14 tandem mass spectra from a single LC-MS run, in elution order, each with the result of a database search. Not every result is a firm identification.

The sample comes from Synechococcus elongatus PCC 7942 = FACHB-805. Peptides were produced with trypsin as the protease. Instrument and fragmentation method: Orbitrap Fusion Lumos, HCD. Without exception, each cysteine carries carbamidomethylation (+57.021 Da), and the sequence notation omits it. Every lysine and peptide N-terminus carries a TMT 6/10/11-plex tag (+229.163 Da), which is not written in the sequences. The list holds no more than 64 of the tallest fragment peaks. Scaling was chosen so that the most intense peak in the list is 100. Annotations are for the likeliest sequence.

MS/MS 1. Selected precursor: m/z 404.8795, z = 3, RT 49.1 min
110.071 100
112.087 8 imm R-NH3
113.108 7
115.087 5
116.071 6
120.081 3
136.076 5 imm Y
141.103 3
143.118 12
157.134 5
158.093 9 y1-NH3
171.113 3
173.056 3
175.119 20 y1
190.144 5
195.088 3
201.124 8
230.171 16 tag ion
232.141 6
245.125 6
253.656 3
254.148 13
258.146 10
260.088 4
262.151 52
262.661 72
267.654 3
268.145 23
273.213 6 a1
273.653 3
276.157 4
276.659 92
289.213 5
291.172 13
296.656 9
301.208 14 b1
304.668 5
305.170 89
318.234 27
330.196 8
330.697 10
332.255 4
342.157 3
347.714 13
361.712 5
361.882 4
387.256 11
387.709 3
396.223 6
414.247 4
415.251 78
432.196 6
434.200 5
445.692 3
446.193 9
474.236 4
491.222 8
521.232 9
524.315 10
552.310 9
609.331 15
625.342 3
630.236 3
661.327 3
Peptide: AM[Oxidation]VGGVDYR
Conf.: very low, 30%
Next best: nothing close

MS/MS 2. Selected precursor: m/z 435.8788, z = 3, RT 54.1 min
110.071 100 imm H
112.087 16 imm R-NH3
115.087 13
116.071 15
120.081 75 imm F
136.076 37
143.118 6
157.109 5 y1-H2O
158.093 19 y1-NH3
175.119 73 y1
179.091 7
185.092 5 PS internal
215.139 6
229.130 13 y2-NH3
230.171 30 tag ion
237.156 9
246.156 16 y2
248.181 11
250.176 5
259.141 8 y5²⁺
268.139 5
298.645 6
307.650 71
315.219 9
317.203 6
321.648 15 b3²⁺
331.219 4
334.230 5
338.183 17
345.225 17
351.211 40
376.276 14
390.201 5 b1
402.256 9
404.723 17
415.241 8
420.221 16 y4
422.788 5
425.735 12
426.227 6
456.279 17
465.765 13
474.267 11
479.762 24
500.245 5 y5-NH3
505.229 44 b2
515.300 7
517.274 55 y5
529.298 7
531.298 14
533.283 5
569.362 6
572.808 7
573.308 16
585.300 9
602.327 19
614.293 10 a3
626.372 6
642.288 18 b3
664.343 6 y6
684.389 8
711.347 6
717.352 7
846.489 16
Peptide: CDHFPSSAR
Conf.: fairly high, 95%
Next best: nothing close
Further peaks fit a co-eluting peptide: SRLDQEVAR (3+, m/z 434.92): y3 345.225, y4 474.267, y5 602.327, y6 717.352

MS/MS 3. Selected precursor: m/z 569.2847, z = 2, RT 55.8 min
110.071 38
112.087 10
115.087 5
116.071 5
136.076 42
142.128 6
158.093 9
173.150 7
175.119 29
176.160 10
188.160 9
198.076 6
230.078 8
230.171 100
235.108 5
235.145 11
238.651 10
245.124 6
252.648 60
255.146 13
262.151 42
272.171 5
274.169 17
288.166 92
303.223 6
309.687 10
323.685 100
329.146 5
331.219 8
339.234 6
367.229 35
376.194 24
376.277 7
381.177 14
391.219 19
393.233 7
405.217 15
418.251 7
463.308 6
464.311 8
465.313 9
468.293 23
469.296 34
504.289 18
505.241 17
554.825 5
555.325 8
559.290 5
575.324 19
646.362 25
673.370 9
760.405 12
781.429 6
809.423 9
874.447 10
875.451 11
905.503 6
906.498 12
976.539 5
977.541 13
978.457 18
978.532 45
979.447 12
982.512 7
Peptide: unassigned

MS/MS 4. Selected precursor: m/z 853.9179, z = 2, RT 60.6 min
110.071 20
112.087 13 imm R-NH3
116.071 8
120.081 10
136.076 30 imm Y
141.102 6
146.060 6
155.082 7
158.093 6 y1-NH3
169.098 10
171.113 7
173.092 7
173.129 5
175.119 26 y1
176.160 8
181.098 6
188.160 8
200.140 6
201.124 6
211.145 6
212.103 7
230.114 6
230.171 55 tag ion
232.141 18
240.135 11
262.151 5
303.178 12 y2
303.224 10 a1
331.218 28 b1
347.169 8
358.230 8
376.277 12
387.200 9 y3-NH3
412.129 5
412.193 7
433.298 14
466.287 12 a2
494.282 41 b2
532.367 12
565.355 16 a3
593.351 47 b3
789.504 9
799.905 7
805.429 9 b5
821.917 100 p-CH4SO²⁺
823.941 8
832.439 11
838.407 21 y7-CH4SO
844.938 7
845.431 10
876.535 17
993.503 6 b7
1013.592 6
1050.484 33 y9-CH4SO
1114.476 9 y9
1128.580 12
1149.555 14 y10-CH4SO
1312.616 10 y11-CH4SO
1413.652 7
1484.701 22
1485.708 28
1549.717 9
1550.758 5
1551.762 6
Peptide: TYVPDTSYM[Oxidation]TQR
Conf.: fairly high, 90%
Next best: nothing close

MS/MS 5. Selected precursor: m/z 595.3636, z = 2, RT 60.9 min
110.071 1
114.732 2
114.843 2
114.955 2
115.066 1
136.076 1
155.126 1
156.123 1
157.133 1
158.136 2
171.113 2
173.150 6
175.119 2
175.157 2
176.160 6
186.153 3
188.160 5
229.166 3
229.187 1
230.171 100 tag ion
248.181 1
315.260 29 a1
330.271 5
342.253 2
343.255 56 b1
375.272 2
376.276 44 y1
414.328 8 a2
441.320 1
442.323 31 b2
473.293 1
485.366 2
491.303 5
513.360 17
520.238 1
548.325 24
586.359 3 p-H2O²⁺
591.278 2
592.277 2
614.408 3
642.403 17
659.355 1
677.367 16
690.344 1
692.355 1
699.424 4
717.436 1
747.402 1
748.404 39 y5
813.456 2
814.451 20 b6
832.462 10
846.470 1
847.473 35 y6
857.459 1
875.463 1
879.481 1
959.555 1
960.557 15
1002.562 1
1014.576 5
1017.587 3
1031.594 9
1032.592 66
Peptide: LVDGEAK
Conf.: very low, 35%
Next best: nothing close

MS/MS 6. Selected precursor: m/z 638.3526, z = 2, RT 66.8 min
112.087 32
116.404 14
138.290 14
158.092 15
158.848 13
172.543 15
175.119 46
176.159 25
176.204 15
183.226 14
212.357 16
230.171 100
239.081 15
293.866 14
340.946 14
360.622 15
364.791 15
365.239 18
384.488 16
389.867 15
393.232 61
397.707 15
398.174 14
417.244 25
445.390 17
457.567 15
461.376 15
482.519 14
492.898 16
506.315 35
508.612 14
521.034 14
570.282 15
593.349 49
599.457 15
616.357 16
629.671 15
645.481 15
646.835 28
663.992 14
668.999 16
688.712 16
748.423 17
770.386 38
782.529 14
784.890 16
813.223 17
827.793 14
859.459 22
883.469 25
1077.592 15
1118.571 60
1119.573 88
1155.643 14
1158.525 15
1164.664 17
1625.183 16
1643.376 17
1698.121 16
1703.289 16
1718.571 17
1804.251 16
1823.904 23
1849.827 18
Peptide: not identified

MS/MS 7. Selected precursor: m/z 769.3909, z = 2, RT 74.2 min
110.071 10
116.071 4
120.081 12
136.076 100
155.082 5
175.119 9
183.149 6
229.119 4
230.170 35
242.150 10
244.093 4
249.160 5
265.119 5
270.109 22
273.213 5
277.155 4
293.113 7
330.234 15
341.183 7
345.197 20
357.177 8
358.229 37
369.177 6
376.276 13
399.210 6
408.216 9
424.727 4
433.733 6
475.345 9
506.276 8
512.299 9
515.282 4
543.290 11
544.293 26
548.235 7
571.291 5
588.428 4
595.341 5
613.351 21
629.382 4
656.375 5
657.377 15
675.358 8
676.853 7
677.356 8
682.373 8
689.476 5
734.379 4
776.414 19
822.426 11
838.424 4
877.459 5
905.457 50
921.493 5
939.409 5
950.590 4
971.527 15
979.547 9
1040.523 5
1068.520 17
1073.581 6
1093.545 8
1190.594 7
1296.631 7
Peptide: unknown

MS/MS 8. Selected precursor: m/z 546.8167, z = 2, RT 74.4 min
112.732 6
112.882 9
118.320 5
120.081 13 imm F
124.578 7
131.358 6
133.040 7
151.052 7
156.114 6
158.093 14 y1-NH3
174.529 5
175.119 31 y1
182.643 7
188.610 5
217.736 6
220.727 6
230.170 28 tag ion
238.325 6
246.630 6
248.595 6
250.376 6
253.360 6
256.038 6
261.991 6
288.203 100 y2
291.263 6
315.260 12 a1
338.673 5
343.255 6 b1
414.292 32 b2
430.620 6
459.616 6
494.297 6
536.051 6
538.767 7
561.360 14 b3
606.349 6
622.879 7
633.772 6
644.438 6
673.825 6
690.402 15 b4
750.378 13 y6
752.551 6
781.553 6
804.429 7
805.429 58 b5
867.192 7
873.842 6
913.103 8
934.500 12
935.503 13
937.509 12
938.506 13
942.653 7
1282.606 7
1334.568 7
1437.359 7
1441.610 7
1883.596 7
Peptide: LAFEDLR
Conf.: fairly high, 90%
Next best: nothing close

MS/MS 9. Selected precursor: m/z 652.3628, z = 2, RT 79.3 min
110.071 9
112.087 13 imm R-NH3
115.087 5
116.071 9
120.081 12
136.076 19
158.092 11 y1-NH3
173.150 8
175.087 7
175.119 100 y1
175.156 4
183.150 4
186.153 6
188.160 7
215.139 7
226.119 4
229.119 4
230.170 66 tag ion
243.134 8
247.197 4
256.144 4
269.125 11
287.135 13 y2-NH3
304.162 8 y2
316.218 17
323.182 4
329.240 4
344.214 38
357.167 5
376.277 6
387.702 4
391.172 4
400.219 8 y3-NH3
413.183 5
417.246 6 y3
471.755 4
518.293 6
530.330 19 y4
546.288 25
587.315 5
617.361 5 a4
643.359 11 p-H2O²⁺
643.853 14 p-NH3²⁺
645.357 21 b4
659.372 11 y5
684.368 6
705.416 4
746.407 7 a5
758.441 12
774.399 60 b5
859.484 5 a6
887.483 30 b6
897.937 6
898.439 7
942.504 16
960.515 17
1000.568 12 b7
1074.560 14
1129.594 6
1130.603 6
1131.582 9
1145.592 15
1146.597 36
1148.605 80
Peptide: MNGLELLER
Conf.: low, 45%
Next best: NMGLELLER (very low, 30%)

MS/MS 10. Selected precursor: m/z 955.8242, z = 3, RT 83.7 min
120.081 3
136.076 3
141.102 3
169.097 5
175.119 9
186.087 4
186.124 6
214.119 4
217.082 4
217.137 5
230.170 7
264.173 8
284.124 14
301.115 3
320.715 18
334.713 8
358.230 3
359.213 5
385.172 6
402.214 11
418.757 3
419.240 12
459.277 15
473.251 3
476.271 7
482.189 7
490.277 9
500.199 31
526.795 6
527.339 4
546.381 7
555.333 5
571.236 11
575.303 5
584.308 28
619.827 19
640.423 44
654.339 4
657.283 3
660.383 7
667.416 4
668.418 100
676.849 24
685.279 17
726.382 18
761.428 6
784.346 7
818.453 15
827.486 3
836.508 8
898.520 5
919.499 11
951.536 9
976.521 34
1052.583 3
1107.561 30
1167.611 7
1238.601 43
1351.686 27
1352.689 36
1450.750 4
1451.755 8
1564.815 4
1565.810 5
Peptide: unknown

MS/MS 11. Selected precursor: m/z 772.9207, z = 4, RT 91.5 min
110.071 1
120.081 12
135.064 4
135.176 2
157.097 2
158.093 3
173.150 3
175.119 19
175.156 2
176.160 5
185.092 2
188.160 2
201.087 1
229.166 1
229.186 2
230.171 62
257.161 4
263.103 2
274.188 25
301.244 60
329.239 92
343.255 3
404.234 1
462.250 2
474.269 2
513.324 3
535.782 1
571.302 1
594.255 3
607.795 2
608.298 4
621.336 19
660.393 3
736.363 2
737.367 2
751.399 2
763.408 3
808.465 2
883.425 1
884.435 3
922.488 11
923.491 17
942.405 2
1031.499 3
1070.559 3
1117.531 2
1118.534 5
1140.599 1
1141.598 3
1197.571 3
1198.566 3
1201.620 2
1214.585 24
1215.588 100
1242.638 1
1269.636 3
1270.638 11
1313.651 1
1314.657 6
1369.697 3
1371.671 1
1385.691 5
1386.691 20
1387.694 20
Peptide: unassigned
Several fragments fit a peptide of similar m/z: VPSFFDFAEVR (2+, m/z 771.91): y1 175.119, y2 274.188, y4 474.269, b3 513.324, y5 621.336, b4 660.393, y6 736.363, y7 883.425, b6 922.488, y9 1117.531, b8 1140.599, y10 1214.585, b9 1269.636

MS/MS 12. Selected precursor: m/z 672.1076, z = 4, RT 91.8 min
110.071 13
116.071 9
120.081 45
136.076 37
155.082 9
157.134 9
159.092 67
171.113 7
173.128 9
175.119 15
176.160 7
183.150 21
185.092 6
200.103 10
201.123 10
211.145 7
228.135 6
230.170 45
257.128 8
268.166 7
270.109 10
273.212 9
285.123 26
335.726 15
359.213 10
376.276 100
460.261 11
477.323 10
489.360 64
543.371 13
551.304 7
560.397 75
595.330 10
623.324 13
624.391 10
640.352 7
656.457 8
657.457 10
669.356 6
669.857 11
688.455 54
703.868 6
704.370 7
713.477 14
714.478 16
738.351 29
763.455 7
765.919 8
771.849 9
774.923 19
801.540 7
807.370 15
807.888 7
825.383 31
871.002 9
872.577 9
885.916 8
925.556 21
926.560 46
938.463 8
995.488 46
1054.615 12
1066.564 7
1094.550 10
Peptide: not identified

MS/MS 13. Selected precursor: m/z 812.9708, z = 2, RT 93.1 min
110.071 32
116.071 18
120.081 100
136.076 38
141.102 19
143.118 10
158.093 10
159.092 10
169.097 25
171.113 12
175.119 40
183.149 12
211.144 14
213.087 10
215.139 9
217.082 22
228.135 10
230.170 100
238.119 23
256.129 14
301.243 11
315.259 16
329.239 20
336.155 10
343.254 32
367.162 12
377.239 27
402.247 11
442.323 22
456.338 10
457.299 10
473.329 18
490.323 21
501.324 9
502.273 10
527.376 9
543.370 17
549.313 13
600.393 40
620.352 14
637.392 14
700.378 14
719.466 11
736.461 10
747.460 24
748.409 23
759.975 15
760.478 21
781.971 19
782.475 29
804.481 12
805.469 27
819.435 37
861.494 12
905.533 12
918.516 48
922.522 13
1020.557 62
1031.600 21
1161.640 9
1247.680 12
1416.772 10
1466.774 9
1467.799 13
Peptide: none found

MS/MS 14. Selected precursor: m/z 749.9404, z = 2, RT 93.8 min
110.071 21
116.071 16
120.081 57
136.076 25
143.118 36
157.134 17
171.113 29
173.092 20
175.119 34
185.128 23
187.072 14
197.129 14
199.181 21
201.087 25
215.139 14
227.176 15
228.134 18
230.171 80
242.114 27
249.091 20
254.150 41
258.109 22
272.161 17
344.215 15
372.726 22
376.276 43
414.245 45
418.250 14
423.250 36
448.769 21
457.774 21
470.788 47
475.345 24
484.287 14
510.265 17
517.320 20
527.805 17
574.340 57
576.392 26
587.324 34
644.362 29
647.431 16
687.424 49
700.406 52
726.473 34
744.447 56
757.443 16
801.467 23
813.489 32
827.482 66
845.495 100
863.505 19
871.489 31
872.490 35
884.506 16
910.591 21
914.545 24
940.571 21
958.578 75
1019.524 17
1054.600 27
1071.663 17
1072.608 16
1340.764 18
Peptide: unassigned